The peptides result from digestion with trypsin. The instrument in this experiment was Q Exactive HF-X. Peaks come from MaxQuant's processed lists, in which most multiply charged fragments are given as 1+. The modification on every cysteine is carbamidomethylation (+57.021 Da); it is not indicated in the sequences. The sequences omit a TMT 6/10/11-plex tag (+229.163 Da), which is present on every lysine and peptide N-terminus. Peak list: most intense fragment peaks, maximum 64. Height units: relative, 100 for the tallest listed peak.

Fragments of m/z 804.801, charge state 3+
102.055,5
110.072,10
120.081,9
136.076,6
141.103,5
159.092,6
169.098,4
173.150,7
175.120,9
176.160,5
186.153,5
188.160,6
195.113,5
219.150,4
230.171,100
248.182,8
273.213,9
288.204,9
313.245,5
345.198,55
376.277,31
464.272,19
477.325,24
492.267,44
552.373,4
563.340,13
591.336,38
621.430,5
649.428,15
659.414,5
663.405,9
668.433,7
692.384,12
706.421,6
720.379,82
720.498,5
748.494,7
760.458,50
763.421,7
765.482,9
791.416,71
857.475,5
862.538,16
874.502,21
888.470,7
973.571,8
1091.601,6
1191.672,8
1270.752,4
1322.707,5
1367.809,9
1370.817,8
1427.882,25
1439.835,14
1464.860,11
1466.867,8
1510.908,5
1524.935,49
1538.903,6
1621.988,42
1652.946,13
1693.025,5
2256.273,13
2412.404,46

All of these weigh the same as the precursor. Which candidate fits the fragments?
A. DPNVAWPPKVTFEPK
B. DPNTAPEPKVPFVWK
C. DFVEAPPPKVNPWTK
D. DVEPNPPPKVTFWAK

C - DFVEAPPPKVNPWTK. Looking at matched b and y ions, we get 2 for A, 2 for B, 19 for C and 2 for D.

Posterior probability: 0.99
Fragment assignments: y(1) +K = 376.277 | y(2) +T = 477.325 | y(3) +W = 663.405 | y(4) +P = 760.458 | y(5) +N = 874.502 | y(6) +V = 973.571 | y(8) +PK = 1427.882 | y(9) +P = 1524.935 | y(10) +P = 1621.988 | y(11) +A = 1693.025 | b(1) +D = 345.198 | b(2) +F = 492.267 | b(3) +V = 591.336 | b(4) +E = 720.379 | b(5) +A = 791.416 | b(6) +P = 888.470 | b(9) +PPK = 1439.835 | b(10) +V = 1538.903 | b(11) +N = 1652.946 | y(5)-NH3 = 857.475 | a(2) = 464.272 | a(3) = 563.340 | a(4) = 692.384 | a(5) = 763.421 | a(10) = 1510.908 | p = 2412.404 | int(AP-CO) = 141.103 | int(AP) = 169.098 | int(PP) = 195.113 | int(PPK) = 552.373 | int(PPPK) = 649.428 | int(PKVN) = 668.433 | int(PPPKV) = 748.494 | int(PPKVN) = 765.482 | int(PPPKVN) = 862.538 | imm(E) = 102.055 | imm(F) = 120.081 | imm(W) = 159.092 | tag ion = 230.171